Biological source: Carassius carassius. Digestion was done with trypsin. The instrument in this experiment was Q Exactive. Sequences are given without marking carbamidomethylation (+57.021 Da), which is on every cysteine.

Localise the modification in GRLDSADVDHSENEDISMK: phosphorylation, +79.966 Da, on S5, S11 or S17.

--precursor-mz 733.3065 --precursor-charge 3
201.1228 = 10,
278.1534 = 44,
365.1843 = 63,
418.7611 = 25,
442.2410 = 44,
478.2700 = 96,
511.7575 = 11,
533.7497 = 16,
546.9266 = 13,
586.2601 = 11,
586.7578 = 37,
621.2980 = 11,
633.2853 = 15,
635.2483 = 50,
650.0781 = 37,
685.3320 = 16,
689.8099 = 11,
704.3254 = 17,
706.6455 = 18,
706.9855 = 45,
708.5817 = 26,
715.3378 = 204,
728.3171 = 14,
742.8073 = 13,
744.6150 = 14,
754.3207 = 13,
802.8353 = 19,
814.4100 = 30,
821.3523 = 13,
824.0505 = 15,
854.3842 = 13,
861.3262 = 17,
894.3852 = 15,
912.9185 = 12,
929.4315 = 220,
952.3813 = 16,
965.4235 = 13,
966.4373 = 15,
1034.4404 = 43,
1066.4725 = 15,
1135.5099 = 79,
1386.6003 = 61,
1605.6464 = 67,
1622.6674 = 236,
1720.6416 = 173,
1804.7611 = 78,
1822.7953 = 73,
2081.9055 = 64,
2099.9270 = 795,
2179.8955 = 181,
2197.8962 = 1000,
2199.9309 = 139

The position is S11, as in GRLDSADVDHS[+79.9663]ENEDISMK. Fits S11, not S5: y10^2 at 635.2483, b7 at 715.3378 and b9 at 929.4315. The fragment evidence, y3 at 365.1843, y4 at 478.2700 and b15 at 1720.6416, agrees with S11 but not with S17.

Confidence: 99%
Peaks accounted for: 278.1534 is y2 | 365.1843 is y3 | 478.2700 is y4 | 965.4235 is y8 | 635.2483 is y10^2 | 442.2410 is b4 | 715.3378 is b7 | 814.4100 is b8 | 929.4315 is b9 | 533.7497 is b10^2 | 1720.6416 is b15 | 704.3254 is y6-H2O | 1034.4404 is y9-H3PO4 | 586.2601 is y10-H3PO4^2 | 1135.5099 is b11-H3PO4 | 689.8099 is b13-H3PO4^2 | 754.3207 is b14-H3PO4^2 | 1622.6674 is b15-H3PO4 | 1822.7953 is b17-H3PO4 | 2197.8962 is p